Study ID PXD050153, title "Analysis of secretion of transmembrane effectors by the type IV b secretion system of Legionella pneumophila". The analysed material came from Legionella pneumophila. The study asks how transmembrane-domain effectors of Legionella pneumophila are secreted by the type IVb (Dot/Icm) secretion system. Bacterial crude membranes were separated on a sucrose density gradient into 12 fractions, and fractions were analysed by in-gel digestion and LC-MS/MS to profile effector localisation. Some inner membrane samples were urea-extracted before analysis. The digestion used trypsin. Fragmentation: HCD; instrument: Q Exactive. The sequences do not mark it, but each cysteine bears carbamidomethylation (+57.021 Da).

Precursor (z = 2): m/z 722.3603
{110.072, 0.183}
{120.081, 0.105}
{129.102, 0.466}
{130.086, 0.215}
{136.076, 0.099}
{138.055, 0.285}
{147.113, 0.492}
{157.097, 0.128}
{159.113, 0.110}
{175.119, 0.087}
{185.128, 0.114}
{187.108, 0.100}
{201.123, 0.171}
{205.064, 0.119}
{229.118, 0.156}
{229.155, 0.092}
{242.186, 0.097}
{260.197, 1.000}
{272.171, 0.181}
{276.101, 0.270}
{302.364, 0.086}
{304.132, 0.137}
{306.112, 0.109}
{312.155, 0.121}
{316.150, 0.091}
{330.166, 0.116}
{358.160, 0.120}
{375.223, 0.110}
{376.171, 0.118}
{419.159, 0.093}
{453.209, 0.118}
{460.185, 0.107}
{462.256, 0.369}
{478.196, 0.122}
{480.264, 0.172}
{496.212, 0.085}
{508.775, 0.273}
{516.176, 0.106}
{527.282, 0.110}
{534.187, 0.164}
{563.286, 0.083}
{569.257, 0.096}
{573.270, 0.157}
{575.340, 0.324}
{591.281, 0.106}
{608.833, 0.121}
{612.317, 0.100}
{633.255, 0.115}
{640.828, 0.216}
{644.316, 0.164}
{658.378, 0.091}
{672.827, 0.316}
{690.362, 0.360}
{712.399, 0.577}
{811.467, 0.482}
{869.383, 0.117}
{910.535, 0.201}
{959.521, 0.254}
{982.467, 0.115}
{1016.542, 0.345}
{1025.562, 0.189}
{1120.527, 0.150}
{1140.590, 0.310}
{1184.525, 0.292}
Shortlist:
  VGM(+15.99)DDVVHLSDLK (high, 99%)
Mods: oxidation on M3
Calculated monoisotopic mass: 1442.7075 Da
Matched intensity: 67%
Bonds covered: 12 of 12
From protein: Large ribosomal subunit protein bL25 (rplY, Q5ZS67)
Location: 153-165
Taxon: Legionella pneumophila
Neutral mass: 1442.706 Da
Peak labels:
260.197 → y2
712.399 → y6
147.113 → y1
811.467 → y7
129.102 → a2
462.256 → y4
690.362 → prec-CH4SO²⁺
575.340 → y5
672.827 → y12²⁺
1140.590 → y10
1184.525 → b11
640.828 → y12-CH4SO²⁺
130.086 → y1-NH3
910.535 → y8
1025.562 → y9
110.072 → H immonium
201.123 → LS internal
534.187 → b5
644.316 → y11²⁺
229.118 → DL internal
1120.527 → b11-CH4SO
304.132 → b3
157.097 → b2
205.064 → GM(+15.99) internal
453.209 → HLSD internal
869.383 → b8
633.255 → b6
982.467 → b9
375.223 → y3
516.176 → b5-H2O
612.317 → y11-CH4SO²⁺
242.186 → y2-H2O
569.257 → b6-CH4SO
419.159 → b4
316.150 → LSD internal